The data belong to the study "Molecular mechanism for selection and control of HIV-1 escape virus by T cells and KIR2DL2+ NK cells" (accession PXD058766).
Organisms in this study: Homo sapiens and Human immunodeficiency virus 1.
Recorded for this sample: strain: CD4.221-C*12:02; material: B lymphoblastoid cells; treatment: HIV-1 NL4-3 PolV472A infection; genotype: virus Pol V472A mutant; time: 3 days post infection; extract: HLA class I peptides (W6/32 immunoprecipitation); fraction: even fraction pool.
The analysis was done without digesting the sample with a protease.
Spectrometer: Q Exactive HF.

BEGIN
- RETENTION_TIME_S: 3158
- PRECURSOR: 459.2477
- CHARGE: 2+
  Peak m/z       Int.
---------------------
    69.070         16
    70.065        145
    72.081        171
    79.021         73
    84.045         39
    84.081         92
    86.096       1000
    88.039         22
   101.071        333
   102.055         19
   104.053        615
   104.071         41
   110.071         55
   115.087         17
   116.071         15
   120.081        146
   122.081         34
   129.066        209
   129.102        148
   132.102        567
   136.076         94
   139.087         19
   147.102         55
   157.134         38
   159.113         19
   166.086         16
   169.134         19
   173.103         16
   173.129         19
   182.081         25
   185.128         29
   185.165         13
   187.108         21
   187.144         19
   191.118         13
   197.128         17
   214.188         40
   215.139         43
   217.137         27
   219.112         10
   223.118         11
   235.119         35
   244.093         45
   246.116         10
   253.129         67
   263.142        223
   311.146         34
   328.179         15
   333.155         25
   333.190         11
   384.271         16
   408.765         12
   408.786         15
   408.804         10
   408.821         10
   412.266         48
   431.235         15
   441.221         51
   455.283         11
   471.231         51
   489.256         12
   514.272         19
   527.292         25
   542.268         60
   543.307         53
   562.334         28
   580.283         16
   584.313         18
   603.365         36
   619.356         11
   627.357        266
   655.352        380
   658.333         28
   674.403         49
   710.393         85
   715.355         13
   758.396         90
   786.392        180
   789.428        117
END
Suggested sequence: GADARALML
Confidence: high
Mods: none | Calculated monoisotopic mass: 916.4800 Da | Intensity explained: 67% | Bond coverage: 7 of 8 | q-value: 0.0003 | Protein: 60 kDa heat shock protein, mitochondrial (HSPD1, P10809) | Residues: 33-41 | Taxon: Homo sapiens
Labelled peaks: 86.096 imm(L/I); 88.039 imm(D); 101.071 a2; 104.053 imm(M); 129.066 b2; 132.102 y1; 157.134 int(AL-28); 185.128 int(AL); 244.093 b3; 263.142 y2; 328.179 b7^2; 412.266 int(ARAL); 471.231 b5; 514.272 a6; 542.268 b6; 603.365 y5; 627.357 a7; 655.352 b7; 674.403 y6; 758.396 a8; 786.392 b8; 789.428 y7